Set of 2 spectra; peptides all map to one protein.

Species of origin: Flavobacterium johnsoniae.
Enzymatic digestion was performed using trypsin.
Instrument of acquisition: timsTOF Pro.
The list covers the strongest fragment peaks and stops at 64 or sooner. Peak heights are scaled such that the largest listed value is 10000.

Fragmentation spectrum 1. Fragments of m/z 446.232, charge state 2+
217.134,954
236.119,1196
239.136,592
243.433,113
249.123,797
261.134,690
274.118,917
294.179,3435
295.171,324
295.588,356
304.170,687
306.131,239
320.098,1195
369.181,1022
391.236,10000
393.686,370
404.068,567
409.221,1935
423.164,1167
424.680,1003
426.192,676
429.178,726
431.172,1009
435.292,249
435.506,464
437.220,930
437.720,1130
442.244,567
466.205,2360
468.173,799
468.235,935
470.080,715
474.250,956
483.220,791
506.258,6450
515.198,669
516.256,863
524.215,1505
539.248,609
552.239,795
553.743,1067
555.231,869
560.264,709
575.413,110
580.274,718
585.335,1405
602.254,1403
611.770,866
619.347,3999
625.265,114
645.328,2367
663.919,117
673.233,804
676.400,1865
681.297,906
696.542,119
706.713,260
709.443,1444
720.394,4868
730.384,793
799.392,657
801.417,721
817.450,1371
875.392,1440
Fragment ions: y2 = 294.179 | y3 = 391.236 | y4 = 506.258 | y5 = 619.347 | y6 = 720.394 | b4-NH3 = 369.181 | b5-H2O = 483.220 | b6-H2O = 580.274 | precursor-H2O^2 = 437.220 | precursor-NH3^2 = 437.720
Putative peptide: GNTIDPFK
Reliability: confident
Next best: none

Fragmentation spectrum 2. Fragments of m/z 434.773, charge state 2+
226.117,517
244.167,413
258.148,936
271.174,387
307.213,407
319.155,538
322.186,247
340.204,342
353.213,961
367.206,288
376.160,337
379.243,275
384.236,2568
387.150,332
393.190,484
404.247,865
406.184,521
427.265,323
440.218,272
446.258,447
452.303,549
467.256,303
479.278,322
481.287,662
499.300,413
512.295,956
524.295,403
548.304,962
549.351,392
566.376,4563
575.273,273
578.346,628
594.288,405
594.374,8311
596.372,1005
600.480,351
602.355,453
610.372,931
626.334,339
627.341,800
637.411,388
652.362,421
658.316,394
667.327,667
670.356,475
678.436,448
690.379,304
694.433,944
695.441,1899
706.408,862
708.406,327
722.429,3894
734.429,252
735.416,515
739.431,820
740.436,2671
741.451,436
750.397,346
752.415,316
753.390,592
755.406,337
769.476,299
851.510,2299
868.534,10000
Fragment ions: y6 = 769.476 | b3 = 384.236 | b4 = 481.287 | b5 = 594.374 | b6 = 722.429 | y2-NH3 = 258.148 | b3-NH3 = 367.206 | a5 = 566.376 | a6 = 694.433 | precursor = 868.534
Putative peptide: VRQPLQK
Reliability: fairly confident
Next best: none

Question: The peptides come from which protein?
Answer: Isoleucine--tRNA ligase (ileS, A0A1M5S454).

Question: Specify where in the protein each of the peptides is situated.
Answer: GNTIDPFK (688-695), VRQPLQK (915-921).

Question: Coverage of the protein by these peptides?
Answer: covered=15; length=1133 residues; coverage=1%